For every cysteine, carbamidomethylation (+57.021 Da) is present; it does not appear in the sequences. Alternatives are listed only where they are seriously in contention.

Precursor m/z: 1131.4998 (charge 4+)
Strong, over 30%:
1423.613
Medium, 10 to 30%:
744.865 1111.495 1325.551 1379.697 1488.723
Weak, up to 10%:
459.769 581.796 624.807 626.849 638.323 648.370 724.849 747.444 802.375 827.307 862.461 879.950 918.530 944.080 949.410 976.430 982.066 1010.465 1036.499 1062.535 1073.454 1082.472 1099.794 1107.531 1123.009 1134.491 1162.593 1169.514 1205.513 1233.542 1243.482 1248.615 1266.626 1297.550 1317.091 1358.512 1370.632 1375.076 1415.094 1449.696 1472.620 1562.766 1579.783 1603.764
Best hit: AEPPKPEVVDSTESIPVS[Phospho]DEDSDAMVDDPNDEDFVPFRPR
Probability correct: 0.85
Intensity explained: 74% | Bonds covered: 9 of 39 | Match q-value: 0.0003 | Source protein: Zinc finger MYM-type protein 3 (ZMYM3, Q14202) | Position in protein: 246-285 | Neutral mass: 4521.970 Da
Labelled peaks: 1423.613 = y25-98^2, 1488.723 = y12, 744.865 = y12^2, 1325.551 = y23-98^2, 1111.495 = y19^2, 1472.620 = y25^2, 1579.783 = b15, 982.066 = y25^3, 1010.465 = y17^2, 1375.076 = y24-98^2, 1162.593 = y9, 1415.094 = y24-18^2, 1603.764 = y13, 1233.542 = y21^2, 724.849 = b14-18^2, 1562.766 = b15-17, 802.375 = y13^2, 918.530 = y7, 648.370 = int PPKPEV, 1062.535 = b10, 1449.696 = b14-17, 581.796 = y9^2, 879.950 = b17-17^2, 459.769 = y7^2

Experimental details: The sample analysed here came from Homo sapiens. Recorded for this sample: strain: P31/FUJ; material: acute myeloid leukaemia cell line cells; health: acute myeloid leukaemia; treatment: cytarabine; dose: 2 µM; time: 24 h; extract: phosphopeptide enrichment (TiO2). Proteins were proteolysed with trypsin. The experiment used Q Exactive as its mass spectrometer.